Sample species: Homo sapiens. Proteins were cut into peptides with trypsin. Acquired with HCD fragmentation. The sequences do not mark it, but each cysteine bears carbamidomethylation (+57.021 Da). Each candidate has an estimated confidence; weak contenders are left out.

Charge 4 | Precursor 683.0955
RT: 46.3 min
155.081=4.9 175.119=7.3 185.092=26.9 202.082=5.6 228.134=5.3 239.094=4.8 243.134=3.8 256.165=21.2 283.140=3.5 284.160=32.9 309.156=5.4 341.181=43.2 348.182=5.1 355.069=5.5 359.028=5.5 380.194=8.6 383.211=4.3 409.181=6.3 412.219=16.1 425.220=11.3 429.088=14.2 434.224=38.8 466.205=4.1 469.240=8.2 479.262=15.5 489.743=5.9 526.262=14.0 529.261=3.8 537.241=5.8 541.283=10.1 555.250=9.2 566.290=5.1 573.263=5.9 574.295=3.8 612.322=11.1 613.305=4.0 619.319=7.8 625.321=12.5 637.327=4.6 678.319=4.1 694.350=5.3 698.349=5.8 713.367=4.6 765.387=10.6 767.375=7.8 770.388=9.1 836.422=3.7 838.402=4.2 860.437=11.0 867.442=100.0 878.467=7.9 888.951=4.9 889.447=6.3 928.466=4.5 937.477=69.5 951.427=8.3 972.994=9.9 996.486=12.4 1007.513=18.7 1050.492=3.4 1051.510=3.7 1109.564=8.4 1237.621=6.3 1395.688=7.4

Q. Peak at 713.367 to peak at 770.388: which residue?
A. They sit 57.021 apart, and that matches glycine (G) (residue mass 57.021).

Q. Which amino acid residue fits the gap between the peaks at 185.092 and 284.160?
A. The gap is 99.068, which matches valine (V), residue mass 99.068.

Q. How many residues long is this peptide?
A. Residue count: 32.

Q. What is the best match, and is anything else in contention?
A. [+42.0106]-AAVGAGGSTAAPGPGAVSAGALEPGTASAAHR
Assignment confidence: 0.99

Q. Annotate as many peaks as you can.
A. {"175.119": "y1", "383.211": "y3", "541.283": "y5", "612.322": "y6", "713.367": "y7", "770.388": "y8", "867.442": "y9", "434.224": "y9^2", "996.486": "y10", "1109.564": "y11", "1237.621": "y13", "619.319": "y13^2", "1395.688": "y15", "698.349": "y15^2", "860.437": "y19^2", "888.951": "y20^2", "937.477": "y21^2", "625.321": "y21^3", "972.994": "y22^2", "185.092": "b2", "284.160": "b3", "341.181": "b4", "412.219": "b5", "469.240": "b6", "526.262": "b7", "348.182": "y7-H2O^2", "425.220": "y9-H2O^2", "489.743": "y10-H2O^2", "928.466": "y21-H2O^2", "767.375": "b10-H2O", "838.402": "b11-H2O", "256.165": "a3", "155.081": "int. PG", "202.082": "int. GGS", "228.134": "int. AVG", "243.134": "int. LE", "283.140": "int. GPGA", "309.156": "int. PGPG", "380.194": "int. PGPGA", "479.262": "int. PGPGAV", "889.447": "y20^2 iso1"}